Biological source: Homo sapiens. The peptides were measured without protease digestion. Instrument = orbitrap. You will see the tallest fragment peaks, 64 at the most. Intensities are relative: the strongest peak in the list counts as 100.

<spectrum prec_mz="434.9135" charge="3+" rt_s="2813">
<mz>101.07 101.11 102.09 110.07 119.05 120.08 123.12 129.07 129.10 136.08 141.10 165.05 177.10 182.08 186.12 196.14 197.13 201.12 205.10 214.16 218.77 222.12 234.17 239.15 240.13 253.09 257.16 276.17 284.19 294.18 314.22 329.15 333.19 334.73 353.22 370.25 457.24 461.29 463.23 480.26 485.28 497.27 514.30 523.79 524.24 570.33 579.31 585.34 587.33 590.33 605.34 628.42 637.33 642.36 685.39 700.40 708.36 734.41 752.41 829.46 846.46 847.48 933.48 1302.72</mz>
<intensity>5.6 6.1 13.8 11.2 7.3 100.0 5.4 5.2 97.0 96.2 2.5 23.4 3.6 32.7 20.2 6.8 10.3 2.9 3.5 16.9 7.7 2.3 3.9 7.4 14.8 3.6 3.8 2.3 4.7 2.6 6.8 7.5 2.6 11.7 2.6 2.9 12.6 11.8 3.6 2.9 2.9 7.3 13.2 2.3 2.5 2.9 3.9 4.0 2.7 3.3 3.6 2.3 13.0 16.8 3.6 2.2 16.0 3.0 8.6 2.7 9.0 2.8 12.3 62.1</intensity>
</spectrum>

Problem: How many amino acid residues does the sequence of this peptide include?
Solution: 11 amino acid residues.

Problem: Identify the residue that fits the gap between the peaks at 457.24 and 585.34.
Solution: A gap of 128.10 fits lysine (K), residue mass 128.09.

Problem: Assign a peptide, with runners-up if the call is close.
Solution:
- KQISGFGKKFY 99%

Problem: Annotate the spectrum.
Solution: 120.08 -> immonium F; 136.08 -> immonium Y; 1302.72 -> parent+; 182.08 -> y1+; 186.12 -> int(GK); 642.36 -> y5+; 240.13 -> b2-NH3+; 514.30 -> b5+; 457.24 -> y3+; 933.48 -> y8+; 329.15 -> y2+; 239.15 -> b2-H2O+; 497.27 -> b5-NH3+; 314.22 -> int(GKK); 101.11 -> a1+; 101.07 -> immonium Q; 585.34 -> y4+; 579.31 -> y10-NH3++; 257.16 -> b2+; 177.10 -> int(GF-CO); 205.10 -> int(GF); 201.12 -> int(IS); 370.25 -> b3+; 829.46 -> b8-NH3+; 333.19 -> int(FGK); 353.22 -> b3-NH3+; 523.79 -> y9++; 276.17 -> int(KF)

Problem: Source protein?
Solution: Membrane cofactor protein (CD46, P15529), residues 237 to 247.

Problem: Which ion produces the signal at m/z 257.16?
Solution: The ion b2+ gives the peak at m/z 257.16; it corresponds to the first 2 residues (KQ), charge 1+.